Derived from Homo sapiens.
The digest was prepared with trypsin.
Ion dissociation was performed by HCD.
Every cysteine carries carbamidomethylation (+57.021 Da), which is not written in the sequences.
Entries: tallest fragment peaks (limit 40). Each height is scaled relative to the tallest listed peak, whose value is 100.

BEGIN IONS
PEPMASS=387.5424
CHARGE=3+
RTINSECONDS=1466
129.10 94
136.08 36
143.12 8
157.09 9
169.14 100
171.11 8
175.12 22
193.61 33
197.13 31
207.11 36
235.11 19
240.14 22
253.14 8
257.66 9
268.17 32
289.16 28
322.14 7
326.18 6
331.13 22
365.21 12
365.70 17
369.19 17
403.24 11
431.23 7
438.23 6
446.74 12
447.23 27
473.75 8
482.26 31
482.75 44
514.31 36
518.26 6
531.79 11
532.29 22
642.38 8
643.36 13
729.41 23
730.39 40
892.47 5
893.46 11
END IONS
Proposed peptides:
#1 PVAYSQ(+0.98)KPGGR	high
Calculated mass: 1159.5986 Da
Precursor mass error: +5.8 ppm
Backbone bonds with an ion: 9 of 10
Species: Homo sapiens
Ion assignments:
| m/z | ion |
|---|---|
| 136.08 | immonium Y |
| 143.12 | int(VA-CO) |
| 169.14 | a2 |
| 171.11 | int(VA) |
| 175.12 | y1 |
| 193.61 | y4++ |
| 197.13 | b2 |
| 207.11 | int(AY-CO) |
| 235.11 | int(AY) |
| 257.66 | y5++ |
| 268.17 | b3 |
| 289.16 | y3 |
| 322.14 | int(AYS) |
| 365.70 | y7++ |
| 369.19 | y4-NH3 |
| 403.24 | a4 |
| 431.23 | b4 |
| 438.23 | y8-H2O++ |
| 447.23 | y8++ |
| 473.75 | y9-H2O++ |
| 482.75 | y9++ |
| 514.31 | y5 |
| 518.26 | b5 |
| 532.29 | y10++ |
| 643.36 | y6 |
| 730.39 | y7 |
| 893.46 | y8 |